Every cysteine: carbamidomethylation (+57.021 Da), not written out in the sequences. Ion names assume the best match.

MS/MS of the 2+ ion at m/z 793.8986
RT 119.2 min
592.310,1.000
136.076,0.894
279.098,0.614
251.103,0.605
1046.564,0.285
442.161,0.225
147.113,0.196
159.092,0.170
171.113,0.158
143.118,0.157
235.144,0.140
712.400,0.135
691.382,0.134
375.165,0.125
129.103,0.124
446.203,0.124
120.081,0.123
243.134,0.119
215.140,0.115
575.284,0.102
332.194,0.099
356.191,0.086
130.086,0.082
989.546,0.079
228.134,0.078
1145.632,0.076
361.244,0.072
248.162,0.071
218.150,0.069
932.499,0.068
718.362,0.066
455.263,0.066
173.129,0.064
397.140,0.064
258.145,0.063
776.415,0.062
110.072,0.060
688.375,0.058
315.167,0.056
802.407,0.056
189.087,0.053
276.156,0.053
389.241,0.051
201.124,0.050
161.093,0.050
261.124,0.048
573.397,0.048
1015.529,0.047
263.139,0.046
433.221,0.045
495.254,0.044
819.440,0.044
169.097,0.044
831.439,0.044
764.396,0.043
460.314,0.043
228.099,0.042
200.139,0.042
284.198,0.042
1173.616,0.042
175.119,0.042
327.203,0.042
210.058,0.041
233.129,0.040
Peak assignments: 147.11: y1, 218.15: y2, 332.19: y3, 495.25: y4, 592.31: y5, 691.38: y6, 819.44: y7, 989.55: y9, 1046.56: y10, 1145.63: y11, 279.10: b2, 442.16: b3, 129.10: y1-H2O, 130.09: y1-NH3, 200.14: y2-H2O, 201.12: y2-NH3, 315.17: y3-NH3, 575.28: y5-NH3, 802.41: y7-NH3, 251.10: a2, 143.12: GL-CO internal, 171.11: GL internal, 228.13: QV internal, 233.13: PY-CO internal, 235.14: YV-CO internal, 261.12: PY internal, 263.14: YV internal, 327.20: VGGL internal, 356.19: GGLQ internal, 375.17: PYN internal, 446.20: PYNA internal, 136.08: imm(Y)
ID: DYYVGGLQVPYNAK
Confidence: secure, 99%
Formula: C74H107N17O22
Intensity explained: 74%
Cleavages seen: 11 of 13
Species: Caenorhabditis elegans
Residues the ladder does not order: D1-Y2, G6-L7

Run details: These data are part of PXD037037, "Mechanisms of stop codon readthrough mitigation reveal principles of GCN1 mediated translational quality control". Species listed for the study: Caenorhabditis elegans and Homo sapiens. Digestion was done with trypsin. Instrument = Q Exactive HF; fragmentation = HCD.